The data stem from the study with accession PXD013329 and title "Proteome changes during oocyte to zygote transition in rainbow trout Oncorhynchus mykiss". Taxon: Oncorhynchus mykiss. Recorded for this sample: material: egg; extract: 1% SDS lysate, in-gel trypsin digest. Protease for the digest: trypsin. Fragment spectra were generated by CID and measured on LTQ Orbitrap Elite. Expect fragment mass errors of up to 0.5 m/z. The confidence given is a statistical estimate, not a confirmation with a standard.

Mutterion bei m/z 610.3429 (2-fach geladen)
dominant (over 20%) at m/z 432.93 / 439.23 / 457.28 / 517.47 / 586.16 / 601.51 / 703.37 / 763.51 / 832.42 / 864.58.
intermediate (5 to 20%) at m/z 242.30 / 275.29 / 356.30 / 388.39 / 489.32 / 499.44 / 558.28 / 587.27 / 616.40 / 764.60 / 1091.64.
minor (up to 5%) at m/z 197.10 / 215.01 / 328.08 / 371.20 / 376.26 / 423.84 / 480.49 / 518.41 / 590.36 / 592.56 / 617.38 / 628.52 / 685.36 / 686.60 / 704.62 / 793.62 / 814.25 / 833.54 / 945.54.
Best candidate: [-17.0265]-QMLTFVEIKK - 0.99
Mods: cyclisation to pyroglutamate on the N-terminus
Precursor error: +2.5 ppm
Share of listed intensity explained: 80%
Bond coverage: 7 of 9
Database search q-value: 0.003
Peak identities: a2 (215.01), y2 (275.29), a3 (328.08), b3 (356.30), y3 (388.39), y7-H2O++ (423.84), y7++ (432.93), b4-H2O (439.23), b4 (457.28), y8++ (489.32), y4-H2O (499.44), y4 (517.47), y4 iso1 (518.41), precursor-H2O++ (601.51), y5 (616.40), y5 iso1 (617.38), b6-H2O (685.36), b6 (703.37), y6 (763.51), y6 iso1 (764.60), b7 (832.42), b7 iso1 (833.54), y7 (864.58), b8 (945.54), y9-NH3 (1091.64)